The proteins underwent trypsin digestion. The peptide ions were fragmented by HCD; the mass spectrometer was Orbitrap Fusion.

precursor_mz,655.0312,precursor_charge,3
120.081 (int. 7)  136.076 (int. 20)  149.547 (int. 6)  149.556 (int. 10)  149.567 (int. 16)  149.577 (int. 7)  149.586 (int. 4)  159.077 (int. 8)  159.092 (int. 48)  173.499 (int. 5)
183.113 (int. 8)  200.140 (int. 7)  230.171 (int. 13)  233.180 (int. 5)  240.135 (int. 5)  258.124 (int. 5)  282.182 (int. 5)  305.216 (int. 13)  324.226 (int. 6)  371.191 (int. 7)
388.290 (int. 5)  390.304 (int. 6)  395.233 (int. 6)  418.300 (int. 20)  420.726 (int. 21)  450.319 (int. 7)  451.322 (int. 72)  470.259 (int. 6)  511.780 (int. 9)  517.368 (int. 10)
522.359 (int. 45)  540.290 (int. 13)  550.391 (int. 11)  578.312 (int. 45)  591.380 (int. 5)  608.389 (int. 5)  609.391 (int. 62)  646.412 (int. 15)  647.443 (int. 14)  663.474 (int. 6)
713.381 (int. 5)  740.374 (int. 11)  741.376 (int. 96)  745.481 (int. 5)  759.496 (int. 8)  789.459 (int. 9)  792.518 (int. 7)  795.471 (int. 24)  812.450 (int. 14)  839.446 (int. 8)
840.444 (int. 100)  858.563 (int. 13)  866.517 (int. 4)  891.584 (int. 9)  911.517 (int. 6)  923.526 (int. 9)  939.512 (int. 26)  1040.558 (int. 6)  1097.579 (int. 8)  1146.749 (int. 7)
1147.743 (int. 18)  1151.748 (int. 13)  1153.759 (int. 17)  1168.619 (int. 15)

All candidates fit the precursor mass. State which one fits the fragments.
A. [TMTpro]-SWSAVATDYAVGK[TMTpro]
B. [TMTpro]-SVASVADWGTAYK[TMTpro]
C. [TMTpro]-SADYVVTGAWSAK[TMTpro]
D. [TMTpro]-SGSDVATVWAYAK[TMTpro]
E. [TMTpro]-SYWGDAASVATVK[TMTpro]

Option: C; peptide: [TMTpro]-SADYVVTGAWSAK[TMTpro]. b and y ions that find a matching peak: 1 for A, 1 for B, 12 for C, 2 for D and 3 for E.

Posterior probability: 99%
Explained peaks: 136.08 imm. Y | 159.08 int TG | 159.09 imm. W | 258.12 int AW | 305.22 tag ion | 451.32 y1 | 522.36 y2 | 578.31 b3 | 591.38 y3-18 | 609.39 y3 | 713.38 a4 | 741.38 b4 | 795.47 y4 | 812.45 a5 | 840.44 b5 | 911.52 a6 | 923.53 y6 | 939.51 b6 | 1040.56 b7 | 1097.58 b8 | 1168.62 b9